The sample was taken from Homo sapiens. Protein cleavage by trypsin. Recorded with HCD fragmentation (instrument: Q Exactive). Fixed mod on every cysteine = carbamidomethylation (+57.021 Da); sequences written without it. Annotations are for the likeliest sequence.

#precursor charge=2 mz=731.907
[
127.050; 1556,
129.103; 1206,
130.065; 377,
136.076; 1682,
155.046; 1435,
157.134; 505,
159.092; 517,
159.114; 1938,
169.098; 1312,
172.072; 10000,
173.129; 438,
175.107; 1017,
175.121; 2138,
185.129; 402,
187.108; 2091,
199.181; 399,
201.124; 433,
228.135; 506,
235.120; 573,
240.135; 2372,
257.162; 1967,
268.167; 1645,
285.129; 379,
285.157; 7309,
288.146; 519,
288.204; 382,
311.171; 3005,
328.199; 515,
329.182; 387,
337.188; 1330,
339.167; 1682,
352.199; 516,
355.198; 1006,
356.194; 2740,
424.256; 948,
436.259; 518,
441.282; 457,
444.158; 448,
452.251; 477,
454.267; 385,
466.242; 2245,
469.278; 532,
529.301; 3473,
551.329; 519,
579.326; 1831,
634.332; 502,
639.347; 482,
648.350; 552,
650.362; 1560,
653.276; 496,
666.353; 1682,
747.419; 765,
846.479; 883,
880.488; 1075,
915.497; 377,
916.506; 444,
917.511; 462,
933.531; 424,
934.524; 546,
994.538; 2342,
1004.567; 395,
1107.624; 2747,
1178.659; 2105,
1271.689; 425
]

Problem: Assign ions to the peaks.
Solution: 175.11 (y2 +VG) | 529.30 (y6) | 666.35 (y7 +H) | 880.49 (y9 +TL) | 994.54 (y10 +N) | 1107.62 (y11 +L) | 1178.66 (y12 +A) | 172.07 (b2 +GN) | 285.16 (b3 +L) | 356.19 (b4 +A) | 469.28 (b5 +L) | 934.52 (b9) | 648.35 (y7-H2O) | 155.05 (b2-NH3) | 339.17 (b4-NH3) | 452.25 (b5-NH3) | 916.51 (b9-H2O) | 1271.69 (b13-NH3) | 257.16 (a3) | 328.20 (a4) | 441.28 (a5) | 157.13 (internal-LA-CO) | 159.11 (internal-VS-CO) | 169.10 (internal-PA) | 185.13 (internal-LA) | 187.11 (internal-VS) | 228.14 (internal-NL) | 235.12 (internal-HP) | 268.17 (internal-PAV) | 311.17 (internal-LNT-H2O) | 329.18 (internal-LNT) | 352.20 (internal-TLH) | 355.20 (internal-PAVS) | 454.27 (internal-PAVSV) | 466.24 (internal-NTLH) | 917.51 (b9-H2O 13C)

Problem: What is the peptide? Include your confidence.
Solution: GNLALNTLHPAVSVG - very strong, 99%

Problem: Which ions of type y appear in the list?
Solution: y2, y6, y7, y9, y10, y11 and y12.

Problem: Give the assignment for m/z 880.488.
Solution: That's y9 at m/z 880.488, in other words the last 9 residues (TLHPAVSVG), charge 1+.